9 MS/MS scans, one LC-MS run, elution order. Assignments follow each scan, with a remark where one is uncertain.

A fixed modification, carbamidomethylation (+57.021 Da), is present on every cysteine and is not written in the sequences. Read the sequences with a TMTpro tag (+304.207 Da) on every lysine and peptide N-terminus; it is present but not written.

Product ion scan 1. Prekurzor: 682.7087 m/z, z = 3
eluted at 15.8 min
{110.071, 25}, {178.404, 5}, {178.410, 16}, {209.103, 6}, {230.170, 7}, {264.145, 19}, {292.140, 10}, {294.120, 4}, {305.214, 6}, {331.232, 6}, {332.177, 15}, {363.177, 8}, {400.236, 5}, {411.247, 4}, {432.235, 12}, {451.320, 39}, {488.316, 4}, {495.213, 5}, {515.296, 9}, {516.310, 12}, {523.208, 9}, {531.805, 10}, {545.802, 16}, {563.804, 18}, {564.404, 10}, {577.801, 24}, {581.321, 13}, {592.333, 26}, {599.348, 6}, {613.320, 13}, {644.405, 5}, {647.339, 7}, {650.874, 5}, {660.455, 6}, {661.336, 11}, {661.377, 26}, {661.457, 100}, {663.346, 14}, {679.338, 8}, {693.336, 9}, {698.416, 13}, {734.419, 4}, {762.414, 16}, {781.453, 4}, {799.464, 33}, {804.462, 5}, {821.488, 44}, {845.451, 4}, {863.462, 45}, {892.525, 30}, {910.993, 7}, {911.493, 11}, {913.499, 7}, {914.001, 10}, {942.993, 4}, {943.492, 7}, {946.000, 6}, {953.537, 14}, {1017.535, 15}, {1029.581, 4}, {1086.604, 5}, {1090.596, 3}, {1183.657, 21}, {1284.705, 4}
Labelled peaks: y1 at 451.320; y2 at 564.404; y3 at 661.457; y3^2 at 331.232; y4 at 821.488; y4^2 at 411.247; y5 at 892.525; y6 at 1029.581; y6^2 at 515.296; y7 at 1086.604; y8 at 1183.657; y8^2 at 592.333; y9 at 1284.705; b2 at 516.310; b3 at 663.346; b4 at 762.414; b5 at 863.462; b7 at 1017.535; b8^2 at 577.801; b9^2 at 613.320; b10^2 at 693.336; y4-NH3 at 804.462; b3-CH4SO at 599.348; b4-CH4SO at 698.416; b5-CH4SO at 799.464; b5-H2O at 845.451; b6-NH3 at 943.492; b7-CH4SO at 953.537; b8-CH4SO at 1090.596; a2 at 488.316; a4 at 734.419; precursor-CH4SO^3 at 661.377; int(HA) at 209.103; int(PGH) at 292.140; int(PGHA) at 363.177; int(PGHAC) at 523.208; immonium H at 110.071; whole tag at 305.214
First choice: PNM[+15.9949]VTPGHACPIK
Confidence in the match: 99%

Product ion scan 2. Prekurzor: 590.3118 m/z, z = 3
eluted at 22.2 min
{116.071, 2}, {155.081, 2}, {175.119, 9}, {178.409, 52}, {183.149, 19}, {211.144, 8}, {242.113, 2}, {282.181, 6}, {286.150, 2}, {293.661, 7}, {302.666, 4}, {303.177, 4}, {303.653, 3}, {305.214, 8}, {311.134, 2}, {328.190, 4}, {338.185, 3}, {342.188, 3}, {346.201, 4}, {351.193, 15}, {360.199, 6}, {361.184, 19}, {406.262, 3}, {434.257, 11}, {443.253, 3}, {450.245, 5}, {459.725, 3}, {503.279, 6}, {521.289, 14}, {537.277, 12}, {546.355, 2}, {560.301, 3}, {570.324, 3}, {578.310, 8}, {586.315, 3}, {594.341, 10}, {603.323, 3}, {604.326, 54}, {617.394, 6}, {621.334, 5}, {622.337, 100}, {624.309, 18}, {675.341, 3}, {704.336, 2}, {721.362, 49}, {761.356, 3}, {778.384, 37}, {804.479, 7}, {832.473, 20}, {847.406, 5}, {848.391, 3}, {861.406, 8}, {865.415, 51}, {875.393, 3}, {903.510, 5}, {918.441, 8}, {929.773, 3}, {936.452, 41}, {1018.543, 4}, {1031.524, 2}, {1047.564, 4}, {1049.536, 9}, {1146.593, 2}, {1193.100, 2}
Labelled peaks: y1 at 175.119; y2 at 303.177; y3 at 450.245; y4 at 537.277; y5 at 624.309; y6 at 721.362; y6^2 at 361.184; y7 at 778.384; y8 at 865.415; y9 at 936.452; y10 at 1049.536; y11 at 1146.593; b1 at 434.257; b2 at 521.289; b3 at 622.337; b5 at 832.473; b6 at 903.510; b8 at 1047.564; y2-NH3 at 286.150; y5-H2O^2 at 303.653; y6-NH3 at 704.336; y7-NH3 at 761.356; y8-H2O at 847.406; y8-NH3 at 848.391; y9-H2O at 918.441; y9-H2O^2 at 459.725; y10-H2O at 1031.524; b2-H2O at 503.279; b3-H2O at 604.326; a1 at 406.262; a3 at 594.341; a5 at 804.479; int(GP) at 155.081; int(PL-CO) at 183.149; int(PL) at 211.144; int(SGP) at 242.113; int(PLA) at 282.181; whole tag at 305.214
First choice: ESTPLASGPSSFQR as its M+1 isotope
Confidence in the match: 99%

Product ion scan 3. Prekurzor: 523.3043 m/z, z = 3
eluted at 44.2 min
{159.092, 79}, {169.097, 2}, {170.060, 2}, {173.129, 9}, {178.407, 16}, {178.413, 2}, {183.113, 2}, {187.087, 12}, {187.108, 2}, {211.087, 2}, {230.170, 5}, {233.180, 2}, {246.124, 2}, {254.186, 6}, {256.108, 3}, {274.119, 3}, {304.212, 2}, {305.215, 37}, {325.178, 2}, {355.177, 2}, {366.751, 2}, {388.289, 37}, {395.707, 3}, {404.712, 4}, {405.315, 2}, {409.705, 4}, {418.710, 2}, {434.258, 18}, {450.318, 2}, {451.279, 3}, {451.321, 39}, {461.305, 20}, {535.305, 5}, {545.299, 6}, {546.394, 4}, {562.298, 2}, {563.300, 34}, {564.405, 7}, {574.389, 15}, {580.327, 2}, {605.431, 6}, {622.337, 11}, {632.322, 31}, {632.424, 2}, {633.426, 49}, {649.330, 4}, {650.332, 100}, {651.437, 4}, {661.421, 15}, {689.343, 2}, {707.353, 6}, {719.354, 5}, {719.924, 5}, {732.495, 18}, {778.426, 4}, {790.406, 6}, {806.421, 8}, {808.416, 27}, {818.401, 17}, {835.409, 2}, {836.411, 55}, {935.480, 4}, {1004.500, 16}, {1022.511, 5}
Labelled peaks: y1 at 451.321; y2 at 564.405; y3 at 633.426; y4 at 732.495; y4^2 at 366.751; b1 at 434.258; b2 at 563.300; b3 at 650.332; b4 at 836.411; b5 at 935.480; b6 at 1004.500; y2-H2O at 546.394; y5-NH3^2 at 451.279; b3-H2O at 632.322; b4-H2O at 818.401; a2 at 535.305; a3 at 622.337; a4 at 808.416; int(VS[-18.0106]) at 169.097; int(S[-18.0106]I) at 183.113; int(SW-CO) at 246.124; int(SW-H2O) at 256.108; int(SW) at 274.119; int(WVS[-18.0106]) at 355.177; immonium W at 159.092; whole tag at 305.215
First choice: EESWVS[-18.0106]IK
Confidence in the match: 85%

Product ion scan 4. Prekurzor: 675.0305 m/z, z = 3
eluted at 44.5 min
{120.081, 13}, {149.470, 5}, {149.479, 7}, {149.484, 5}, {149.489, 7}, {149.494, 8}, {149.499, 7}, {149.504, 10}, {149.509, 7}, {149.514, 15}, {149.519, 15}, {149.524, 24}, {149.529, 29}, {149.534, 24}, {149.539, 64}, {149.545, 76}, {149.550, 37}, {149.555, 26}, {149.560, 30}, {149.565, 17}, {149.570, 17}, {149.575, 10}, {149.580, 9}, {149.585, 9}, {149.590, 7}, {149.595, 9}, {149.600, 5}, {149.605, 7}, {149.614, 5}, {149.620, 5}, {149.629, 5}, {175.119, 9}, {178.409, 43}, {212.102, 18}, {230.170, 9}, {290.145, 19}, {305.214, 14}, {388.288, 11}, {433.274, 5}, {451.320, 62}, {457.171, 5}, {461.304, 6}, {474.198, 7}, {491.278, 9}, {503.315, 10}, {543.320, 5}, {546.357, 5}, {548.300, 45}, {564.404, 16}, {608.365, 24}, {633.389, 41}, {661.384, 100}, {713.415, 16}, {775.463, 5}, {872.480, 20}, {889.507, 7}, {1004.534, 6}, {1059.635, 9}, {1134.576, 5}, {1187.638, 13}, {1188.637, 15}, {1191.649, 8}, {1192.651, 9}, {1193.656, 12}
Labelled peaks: y1 at 451.320; y2 at 564.404; y4 at 775.463; y5 at 889.507; y6 at 1004.534; b2 at 491.278; b3 at 548.300; b4 at 661.384; b6 at 872.480; b8 at 1134.576; a4 at 633.389; int(PNFD) at 474.198; immonium F at 120.081; whole tag at 305.214
First choice: GEGLPNFDNN[-17.0265]NIK
Confidence in the match: 25%
Other possibilities: GEGLPNFDNNN[-17.0265]IK, 25%; GEGLPNFDN[-17.0265]NNIK, 25%
These differ only in where the modification sits.

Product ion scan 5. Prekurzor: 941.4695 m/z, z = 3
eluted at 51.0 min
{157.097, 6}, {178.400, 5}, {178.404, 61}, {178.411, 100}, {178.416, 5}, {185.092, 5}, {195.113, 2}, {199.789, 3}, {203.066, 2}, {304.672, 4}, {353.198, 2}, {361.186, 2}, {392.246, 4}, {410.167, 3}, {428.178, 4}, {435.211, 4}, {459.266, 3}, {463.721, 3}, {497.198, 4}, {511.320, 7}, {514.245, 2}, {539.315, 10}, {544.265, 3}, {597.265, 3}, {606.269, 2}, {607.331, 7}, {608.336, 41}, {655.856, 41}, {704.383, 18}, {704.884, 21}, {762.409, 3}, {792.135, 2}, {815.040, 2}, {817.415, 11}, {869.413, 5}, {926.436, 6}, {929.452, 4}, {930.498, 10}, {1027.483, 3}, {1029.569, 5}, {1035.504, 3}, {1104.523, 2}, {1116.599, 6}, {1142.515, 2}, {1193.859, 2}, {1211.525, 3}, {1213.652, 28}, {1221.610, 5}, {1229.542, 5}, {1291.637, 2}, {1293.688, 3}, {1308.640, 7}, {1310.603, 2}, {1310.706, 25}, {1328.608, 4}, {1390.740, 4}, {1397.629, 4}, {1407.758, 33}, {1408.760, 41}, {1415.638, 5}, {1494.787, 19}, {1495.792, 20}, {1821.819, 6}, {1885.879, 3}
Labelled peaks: y4 at 459.266; y7 at 817.415; y8 at 930.498; y9 at 1029.569; y10 at 1116.599; y11 at 1213.652; y11^2 at 607.331; y12 at 1310.706; y12^2 at 655.856; y13 at 1407.758; y13^2 at 704.383; y14 at 1494.787; b1 at 392.246; b2 at 539.315; b5 at 869.413; b6 at 926.436; b7 at 1027.483; b8 at 1142.515; b9 at 1229.542; b10 at 1328.608; b11 at 1415.638; y12-NH3 at 1293.688; y13-NH3 at 1390.740; b9-H2O at 1211.525; b10-H2O at 1310.603; b11-H2O at 1397.629; a2 at 511.320; int(SP-CO) at 157.097; int(SP) at 185.092; int(PP) at 195.113; int(DS) at 203.066; y13^2 isotope at 704.884; y13 isotope at 1408.760; y14 isotope at 1495.792
First choice: SFCP[+15.9949]GGTDSVSPPPSVITQENLGR
Confidence in the match: 75%

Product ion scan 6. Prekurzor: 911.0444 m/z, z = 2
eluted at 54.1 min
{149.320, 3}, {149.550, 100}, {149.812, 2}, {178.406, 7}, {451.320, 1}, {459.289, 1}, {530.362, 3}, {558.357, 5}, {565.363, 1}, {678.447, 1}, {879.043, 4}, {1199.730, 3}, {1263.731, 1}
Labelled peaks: y1 at 451.320; y2 at 565.363; y3 at 678.447; y8 at 1263.731; b2 at 459.289; b3 at 558.357; y8-CH4SO at 1199.730; a3 at 530.362; precursor-CH4SO^2 at 879.043
First choice: PGVPM[+15.9949]EIVLNK
Confidence in the match: 90%

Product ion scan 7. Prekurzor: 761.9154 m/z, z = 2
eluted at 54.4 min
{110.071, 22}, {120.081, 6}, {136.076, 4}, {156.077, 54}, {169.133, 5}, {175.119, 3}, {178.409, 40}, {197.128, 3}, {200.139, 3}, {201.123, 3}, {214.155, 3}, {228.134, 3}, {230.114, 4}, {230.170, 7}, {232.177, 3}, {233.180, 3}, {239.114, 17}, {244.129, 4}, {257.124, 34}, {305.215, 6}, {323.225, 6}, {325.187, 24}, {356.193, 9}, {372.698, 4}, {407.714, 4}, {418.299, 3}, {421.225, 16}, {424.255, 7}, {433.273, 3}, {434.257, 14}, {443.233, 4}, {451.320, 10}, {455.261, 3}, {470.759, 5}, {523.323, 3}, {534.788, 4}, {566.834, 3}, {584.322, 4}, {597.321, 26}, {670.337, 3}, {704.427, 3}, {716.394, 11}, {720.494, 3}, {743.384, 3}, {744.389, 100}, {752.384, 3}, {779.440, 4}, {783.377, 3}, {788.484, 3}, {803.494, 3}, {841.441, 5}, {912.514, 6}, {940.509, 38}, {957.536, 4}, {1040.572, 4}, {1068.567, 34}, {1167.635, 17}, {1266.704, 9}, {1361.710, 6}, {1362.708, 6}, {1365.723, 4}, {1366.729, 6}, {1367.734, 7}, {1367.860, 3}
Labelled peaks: y1 at 156.077; y2 at 257.124; y3 at 356.193; y4 at 455.261; y7 at 779.440; b1 at 434.257; b2 at 597.321; b3 at 744.389; b4 at 841.441; b5 at 940.509; b6 at 1068.567; b7 at 1167.635; b8 at 1266.704; y2-H2O at 239.114; a3 at 716.394; a5 at 912.514; a6 at 1040.572; int(PV-CO) at 169.133; int(PV) at 197.128; int(VQ-CO) at 200.139; int(VT) at 201.123; int(VQ) at 228.134; int(PVQ) at 325.187; int(PVQV) at 424.255; int(PVQVV) at 523.323; immonium H at 110.071; immonium F at 120.081; immonium Y at 136.076; whole tag at 305.215
First choice: EYFPVQVVTH
Confidence in the match: 99%

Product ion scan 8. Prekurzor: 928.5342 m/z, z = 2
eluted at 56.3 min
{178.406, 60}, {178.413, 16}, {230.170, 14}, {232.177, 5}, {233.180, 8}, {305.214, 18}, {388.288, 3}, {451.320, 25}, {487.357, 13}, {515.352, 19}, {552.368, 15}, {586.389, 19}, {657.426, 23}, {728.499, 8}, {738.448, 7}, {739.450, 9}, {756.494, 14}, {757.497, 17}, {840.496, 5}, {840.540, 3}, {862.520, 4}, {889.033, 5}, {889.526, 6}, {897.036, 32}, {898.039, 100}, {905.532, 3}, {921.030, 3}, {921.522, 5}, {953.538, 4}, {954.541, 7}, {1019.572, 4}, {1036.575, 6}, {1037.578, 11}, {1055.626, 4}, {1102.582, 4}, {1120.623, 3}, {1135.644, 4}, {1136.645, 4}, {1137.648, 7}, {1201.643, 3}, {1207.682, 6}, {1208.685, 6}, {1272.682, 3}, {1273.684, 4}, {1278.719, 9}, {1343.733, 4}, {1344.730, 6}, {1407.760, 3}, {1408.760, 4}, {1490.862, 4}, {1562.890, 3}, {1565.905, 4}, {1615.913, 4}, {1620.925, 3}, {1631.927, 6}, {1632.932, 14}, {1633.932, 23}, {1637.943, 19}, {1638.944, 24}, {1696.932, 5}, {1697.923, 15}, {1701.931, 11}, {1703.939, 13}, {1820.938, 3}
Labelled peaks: y1 at 451.320; y2 at 552.368; y3 at 738.448; y5 at 953.538; b2 at 515.352; b3 at 586.389; b4 at 657.426; b5 at 756.494; y6-CH4SO at 1036.575; y7-CH4SO at 1135.644; a2 at 487.357; a5 at 728.499; whole tag at 305.214; y7-CH4SO isotope at 1136.645
First choice: PIAAVM[+15.9949]NTWTK
Confidence in the match: 99%

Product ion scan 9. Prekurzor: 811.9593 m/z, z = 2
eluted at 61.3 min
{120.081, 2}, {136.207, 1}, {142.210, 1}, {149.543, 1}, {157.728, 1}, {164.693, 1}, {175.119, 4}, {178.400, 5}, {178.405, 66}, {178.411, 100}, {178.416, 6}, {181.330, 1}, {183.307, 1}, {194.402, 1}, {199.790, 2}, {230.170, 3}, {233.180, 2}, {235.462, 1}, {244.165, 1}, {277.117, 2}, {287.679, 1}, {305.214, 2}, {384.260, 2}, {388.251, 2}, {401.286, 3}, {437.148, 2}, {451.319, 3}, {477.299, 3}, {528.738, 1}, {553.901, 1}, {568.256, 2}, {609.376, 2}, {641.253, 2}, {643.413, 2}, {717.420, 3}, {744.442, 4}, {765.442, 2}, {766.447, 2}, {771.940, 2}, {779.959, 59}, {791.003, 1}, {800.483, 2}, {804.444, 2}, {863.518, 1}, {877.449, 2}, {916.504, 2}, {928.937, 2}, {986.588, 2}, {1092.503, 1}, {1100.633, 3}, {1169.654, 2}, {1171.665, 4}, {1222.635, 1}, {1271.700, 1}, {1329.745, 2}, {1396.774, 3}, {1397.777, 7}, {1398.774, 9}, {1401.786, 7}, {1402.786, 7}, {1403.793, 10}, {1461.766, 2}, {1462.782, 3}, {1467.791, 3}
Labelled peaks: y1 at 175.119; y3 at 401.286; y5 at 643.413; y8 at 986.588; y9 at 1100.633; y10 at 1171.665; b8 at 1222.635; y3-NH3 at 384.260; b6-CH4SO at 916.504; precursor-CH4SO^2 at 779.959; whole tag at 305.214
First choice: M[+15.9949]ANLTELELIR
Confidence in the match: 85%

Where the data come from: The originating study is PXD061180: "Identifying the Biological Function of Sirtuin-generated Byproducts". The sample was prepared from Homo sapiens. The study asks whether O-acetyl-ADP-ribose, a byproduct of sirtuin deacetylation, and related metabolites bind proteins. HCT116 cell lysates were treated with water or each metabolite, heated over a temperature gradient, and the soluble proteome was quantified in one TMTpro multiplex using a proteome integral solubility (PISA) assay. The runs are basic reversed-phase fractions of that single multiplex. HCT116 NP-40 lysates treated 30 min with 1 mM metabolite or water, heated 48-58 °C, soluble fraction pooled, SP3 trypsin/LysC digestion, TMTpro labelling, basic RP fractionation (12 fractions), nanoLC-MS/MS on Orbitrap Fusion Lumos, HCD MS2. Sample details: strain: HCT116; material: cell lysate; extract: soluble fraction after 48-58 °C heat gradient; multiplexed treatments: water control, O-acetyl-ADP-ribose, ADP-ribose, nicotinamide, NAD, AMP (1 mM each). Proteins were cut into peptides with trypsin. Tandem mass spectra were obtained on Orbitrap Fusion Lumos by means of HCD fragmentation.